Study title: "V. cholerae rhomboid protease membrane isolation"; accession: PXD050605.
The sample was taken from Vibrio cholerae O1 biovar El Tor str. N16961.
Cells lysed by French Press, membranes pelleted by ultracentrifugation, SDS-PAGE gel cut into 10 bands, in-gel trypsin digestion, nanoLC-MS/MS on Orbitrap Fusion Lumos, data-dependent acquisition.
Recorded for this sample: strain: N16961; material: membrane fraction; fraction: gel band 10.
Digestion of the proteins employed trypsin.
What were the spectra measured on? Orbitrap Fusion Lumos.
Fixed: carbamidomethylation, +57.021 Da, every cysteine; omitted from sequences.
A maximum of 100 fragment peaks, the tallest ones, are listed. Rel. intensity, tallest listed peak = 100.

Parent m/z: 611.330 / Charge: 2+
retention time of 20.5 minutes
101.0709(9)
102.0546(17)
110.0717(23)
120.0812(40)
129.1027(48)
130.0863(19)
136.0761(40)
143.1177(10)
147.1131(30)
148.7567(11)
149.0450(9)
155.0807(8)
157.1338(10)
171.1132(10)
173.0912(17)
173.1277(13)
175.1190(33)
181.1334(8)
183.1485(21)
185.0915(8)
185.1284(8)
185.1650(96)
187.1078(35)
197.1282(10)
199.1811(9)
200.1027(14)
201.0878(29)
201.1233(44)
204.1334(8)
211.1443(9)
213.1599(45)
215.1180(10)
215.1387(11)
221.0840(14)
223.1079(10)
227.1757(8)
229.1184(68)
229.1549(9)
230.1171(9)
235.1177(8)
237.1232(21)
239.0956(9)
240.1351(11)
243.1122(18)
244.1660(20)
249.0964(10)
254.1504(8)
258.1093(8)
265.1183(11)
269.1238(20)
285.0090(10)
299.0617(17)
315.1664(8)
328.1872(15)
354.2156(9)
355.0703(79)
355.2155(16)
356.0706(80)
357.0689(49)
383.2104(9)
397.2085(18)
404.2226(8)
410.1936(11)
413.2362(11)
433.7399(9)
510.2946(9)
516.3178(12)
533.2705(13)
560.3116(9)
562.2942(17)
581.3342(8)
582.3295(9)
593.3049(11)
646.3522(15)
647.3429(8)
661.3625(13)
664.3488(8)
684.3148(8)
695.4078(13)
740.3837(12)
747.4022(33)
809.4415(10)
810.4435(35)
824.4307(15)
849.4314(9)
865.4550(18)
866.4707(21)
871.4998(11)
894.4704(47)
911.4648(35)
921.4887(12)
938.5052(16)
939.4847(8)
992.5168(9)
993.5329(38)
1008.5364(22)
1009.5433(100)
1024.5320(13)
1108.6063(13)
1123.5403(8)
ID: VEVFTLETQR
Probability correct: 99%
Molecular formula: C54H88N14O18; Bond coverage: 7 of 9; Protein: N(4)-acetylcytidine amidohydrolase (VC_1576, Q9KRR0); Protein's organism: Vibrio cholerae; Residues whose order the peaks leave open: V1-E2, T8-Q9
Fragment assignments:
175.1190 y1
404.2226 y3
533.2705 y4
646.3522 y5
747.4022 y6
894.4704 y7
993.5329 y8
229.1184 b2
328.1872 b3
315.1664 y5-17^2
201.1233 a2
101.0709 imm(Q)
102.0546 imm(E)
120.0812 imm(F)
Likely interfering peptide: LVAQDIALSYK/2 at m/z 610.85, with y1 147.1131, b2 213.1599, y3 397.2085, y4 510.2946, y7 809.4415, y9 1008.5364